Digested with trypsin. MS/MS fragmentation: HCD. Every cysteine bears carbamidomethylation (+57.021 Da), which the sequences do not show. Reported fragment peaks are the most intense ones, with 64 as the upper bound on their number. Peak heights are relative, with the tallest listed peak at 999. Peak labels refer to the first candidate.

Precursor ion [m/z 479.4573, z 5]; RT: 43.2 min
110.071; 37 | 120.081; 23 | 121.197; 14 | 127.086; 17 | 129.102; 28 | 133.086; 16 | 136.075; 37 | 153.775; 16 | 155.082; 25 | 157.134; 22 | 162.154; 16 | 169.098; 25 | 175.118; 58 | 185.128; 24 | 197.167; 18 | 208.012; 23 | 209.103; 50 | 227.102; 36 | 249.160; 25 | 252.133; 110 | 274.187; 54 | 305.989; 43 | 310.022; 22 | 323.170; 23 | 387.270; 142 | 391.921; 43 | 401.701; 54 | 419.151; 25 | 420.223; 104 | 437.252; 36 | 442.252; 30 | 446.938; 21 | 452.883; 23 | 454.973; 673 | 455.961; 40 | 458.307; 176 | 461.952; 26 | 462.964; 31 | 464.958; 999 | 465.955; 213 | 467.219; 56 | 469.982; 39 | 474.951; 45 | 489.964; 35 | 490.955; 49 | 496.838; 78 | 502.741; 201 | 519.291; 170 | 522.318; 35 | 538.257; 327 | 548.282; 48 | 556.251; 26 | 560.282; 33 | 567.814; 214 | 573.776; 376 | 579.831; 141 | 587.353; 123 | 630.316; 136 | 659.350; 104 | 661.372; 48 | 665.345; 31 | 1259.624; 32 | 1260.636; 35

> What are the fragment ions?
175.12 = y1; 274.19 = y2; 387.27 = y3; 458.31 = y4; 587.35 = y5; 442.25 = y8 2+; 519.29 = y10 2+; 567.81 = y11 2+; 209.10 = b2; 401.70 = b8 2+; 467.22 = b9 2+; 502.74 = b10 2+; 538.26 = b11 2+; 573.78 = b12 2+; 1259.62 = b13; 630.32 = b13 2+; 560.28 = b18 3+; 252.13 = int. PPG; 323.17 = int. PGPA; 420.22 = int. PPGPA; 548.28 = int. PPGPAQ; 110.07 = Imm-H; 1260.64 = b13 iso1

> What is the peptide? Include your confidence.
AHGNTALHMAAALPPGPAQEAIVR 99%

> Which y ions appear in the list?
y1, y2, y3, y4, y5, y8, y10 and y11.